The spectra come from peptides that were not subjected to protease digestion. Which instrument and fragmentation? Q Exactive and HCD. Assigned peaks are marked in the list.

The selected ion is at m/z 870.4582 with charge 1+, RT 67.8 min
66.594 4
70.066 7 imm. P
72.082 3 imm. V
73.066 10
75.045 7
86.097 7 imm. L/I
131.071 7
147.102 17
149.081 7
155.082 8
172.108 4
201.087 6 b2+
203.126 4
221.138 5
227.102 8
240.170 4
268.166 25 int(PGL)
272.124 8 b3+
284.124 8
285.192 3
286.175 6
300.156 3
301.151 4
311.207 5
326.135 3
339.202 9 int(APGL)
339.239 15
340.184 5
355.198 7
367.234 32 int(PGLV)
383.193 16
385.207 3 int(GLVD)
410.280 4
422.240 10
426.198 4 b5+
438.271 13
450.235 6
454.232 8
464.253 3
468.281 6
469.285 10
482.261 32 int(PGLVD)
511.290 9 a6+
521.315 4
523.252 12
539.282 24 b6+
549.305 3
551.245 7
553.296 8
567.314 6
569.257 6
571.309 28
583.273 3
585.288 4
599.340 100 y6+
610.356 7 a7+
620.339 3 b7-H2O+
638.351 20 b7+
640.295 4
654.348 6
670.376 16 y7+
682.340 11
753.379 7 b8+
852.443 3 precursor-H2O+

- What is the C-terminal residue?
  Valine [V].

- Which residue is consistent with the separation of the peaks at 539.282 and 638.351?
  With a residue mass of 99.068, valine (V) matches the gap of 99.069.

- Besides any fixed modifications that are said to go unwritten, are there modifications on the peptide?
  The answer is no.

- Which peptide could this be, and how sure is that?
  AEAPGLVDV [confident]